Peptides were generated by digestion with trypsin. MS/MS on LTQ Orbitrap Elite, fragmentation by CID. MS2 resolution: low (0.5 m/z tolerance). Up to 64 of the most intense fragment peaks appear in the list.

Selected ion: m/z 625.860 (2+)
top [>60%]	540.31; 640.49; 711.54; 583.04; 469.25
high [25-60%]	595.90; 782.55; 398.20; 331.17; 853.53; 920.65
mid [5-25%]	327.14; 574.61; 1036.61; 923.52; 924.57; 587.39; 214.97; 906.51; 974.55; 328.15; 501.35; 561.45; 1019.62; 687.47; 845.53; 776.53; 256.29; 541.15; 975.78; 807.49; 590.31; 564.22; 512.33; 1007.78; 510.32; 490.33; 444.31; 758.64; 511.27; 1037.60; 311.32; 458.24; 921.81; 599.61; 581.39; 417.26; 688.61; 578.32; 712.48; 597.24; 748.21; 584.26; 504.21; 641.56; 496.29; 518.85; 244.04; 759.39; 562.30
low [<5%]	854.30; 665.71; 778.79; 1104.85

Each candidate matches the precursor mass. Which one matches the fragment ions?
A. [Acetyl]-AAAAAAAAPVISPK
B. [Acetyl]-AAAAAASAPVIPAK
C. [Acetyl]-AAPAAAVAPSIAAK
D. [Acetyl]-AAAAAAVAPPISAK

Best fit: A

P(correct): 0.99
Marked peaks:
- 244.04: y2
- 256.29: b3
- 327.14: b4
- 331.17: y3
- 398.20: b5
- 444.31: y4
- 469.25: b6
- 512.33: a7
- 540.31: b7
- 541.15: b7 13C
- 640.49: y6
- 641.56: y6 13C
- 711.54: y7
- 712.48: y7 13C
- 782.55: y8
- 807.49: b10
- 853.53: y9
- 906.51: y10-H2O
- 920.65: b11
- 921.81: b11 13C
- 924.57: y10